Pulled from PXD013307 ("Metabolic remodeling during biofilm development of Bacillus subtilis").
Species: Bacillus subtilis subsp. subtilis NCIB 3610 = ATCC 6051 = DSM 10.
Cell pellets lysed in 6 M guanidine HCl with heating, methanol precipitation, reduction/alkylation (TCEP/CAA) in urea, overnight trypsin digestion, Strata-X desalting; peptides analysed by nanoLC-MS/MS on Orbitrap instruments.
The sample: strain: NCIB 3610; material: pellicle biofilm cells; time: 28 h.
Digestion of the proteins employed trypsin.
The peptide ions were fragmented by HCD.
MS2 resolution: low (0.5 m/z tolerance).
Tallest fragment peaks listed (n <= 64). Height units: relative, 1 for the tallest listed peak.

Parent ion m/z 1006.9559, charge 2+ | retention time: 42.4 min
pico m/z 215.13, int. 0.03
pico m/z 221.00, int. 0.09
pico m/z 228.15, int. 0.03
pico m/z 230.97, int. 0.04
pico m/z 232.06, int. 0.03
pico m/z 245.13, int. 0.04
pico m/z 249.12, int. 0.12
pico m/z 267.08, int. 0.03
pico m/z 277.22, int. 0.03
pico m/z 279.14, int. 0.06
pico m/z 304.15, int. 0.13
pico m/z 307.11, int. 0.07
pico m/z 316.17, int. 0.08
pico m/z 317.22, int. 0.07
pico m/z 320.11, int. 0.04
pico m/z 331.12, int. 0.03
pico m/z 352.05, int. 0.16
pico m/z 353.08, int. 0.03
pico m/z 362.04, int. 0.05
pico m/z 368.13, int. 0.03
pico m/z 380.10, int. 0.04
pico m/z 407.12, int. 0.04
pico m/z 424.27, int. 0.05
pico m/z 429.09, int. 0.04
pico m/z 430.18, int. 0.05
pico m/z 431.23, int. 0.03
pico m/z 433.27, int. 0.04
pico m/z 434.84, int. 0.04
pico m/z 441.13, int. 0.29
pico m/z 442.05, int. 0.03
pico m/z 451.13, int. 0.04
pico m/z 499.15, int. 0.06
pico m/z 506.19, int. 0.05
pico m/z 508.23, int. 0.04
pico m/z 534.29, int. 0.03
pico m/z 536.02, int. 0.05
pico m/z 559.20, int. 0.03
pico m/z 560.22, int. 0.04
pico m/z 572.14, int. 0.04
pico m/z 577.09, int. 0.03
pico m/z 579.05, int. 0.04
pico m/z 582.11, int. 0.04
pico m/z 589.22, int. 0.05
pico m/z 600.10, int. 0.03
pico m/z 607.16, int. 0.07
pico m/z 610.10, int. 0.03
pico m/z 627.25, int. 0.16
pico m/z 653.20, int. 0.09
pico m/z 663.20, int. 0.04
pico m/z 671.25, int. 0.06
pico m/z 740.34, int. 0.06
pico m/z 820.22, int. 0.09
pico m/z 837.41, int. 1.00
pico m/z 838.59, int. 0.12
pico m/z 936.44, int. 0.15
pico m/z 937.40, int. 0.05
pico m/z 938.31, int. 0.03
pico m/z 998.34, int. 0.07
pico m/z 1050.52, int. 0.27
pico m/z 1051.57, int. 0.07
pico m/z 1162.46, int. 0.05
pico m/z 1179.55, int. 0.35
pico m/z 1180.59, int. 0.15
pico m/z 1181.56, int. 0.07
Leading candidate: GYMM(+15.99)TAYENVPLWHER
Confidence: 0.70
Other candidates: GYM(+15.99)MTAYENVPLWHER, probability 0.30
The fragments leave the site open.
From protein: Adenylosuccinate lyase (purB, P12047) | Location: 286-301 | Protein's organism: Bacillus subtilis
Annotation (top candidate): 221.00 -> b2, 304.15 -> y2, 352.05 -> b3, 353.08 -> b3 iso1, 441.13 -> y3, 442.05 -> y3 iso1, 499.15 -> b4, 572.14 -> a5, 582.11 -> b5-H2O, 600.10 -> b5, 627.25 -> y4, 653.20 -> b6-H2O, 671.25 -> b6, 740.34 -> y5, 837.41 -> y6, 838.59 -> y6 iso1, 936.44 -> y7, 937.40 -> y7 iso1, 1050.52 -> y8, 1051.57 -> y8 iso1, 1162.46 -> y9-NH3, 1179.55 -> y9, 1180.59 -> y9 iso1